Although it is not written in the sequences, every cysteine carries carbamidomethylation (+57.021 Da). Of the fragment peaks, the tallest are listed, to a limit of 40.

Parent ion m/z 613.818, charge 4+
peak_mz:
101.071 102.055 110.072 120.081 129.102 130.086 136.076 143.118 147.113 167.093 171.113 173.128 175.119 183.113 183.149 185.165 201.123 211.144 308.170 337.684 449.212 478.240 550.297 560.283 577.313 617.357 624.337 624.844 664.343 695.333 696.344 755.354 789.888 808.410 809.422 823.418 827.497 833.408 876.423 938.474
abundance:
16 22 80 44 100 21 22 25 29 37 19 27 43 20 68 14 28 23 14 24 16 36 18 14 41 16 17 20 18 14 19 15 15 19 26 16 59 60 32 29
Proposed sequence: KPDHVPISSEDERNAIFQLEK (strong)
Elemental formula: C107H170N30O36
Theoretical neutral mass: 2451.2394 Da
Intensity explained: 50%
Cleavages seen: 7 of 20
Precursor neutral mass: 2451.243 Da
Order not fixed by the main ion series: K1-H4, S9-D11, E12-E20
Peaks accounted for:
147.113: y1
624.337: y10 2+
789.888: y13 2+
833.408: y14 2+
938.474: y16 2+
478.240: b4
577.313: b5
337.684: b6 2+
129.102: y1-H2O
130.086: y1-NH3
560.283: b5-NH3
449.212: int(PDHV)
101.071: imm Q
102.055: imm E
110.072: imm H
120.081: imm F
624.844: y10 2+ 13C

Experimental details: Derived from Homo sapiens. Sample conditions: material: peripheral blood mononuclear cells; treatment: inflammatory stimulation plus dexamethasone; extract: cytoplasmic proteins. Protein cleavage by trypsin. Fragmentation technique: HCD.